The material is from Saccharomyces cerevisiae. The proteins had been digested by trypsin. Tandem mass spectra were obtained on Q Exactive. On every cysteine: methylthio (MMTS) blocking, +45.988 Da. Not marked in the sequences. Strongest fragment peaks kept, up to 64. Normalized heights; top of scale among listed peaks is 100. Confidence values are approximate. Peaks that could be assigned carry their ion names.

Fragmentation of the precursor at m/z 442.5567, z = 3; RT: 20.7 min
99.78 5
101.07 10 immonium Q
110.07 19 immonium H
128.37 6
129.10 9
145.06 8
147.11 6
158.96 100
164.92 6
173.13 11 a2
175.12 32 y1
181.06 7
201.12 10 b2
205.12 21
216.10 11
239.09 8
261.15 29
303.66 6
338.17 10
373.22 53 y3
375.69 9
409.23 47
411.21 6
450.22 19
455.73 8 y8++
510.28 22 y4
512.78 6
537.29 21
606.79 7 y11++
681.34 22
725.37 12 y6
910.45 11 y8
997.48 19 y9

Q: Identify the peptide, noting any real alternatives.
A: ISQSGQSQHPTR (confidence 99%)

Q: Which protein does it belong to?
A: Serine/threonine-protein kinase KIN2 (KIN2, P13186), residues 662 to 673.

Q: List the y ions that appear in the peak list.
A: y1, y3, y4, y6, y8, y9 and y11.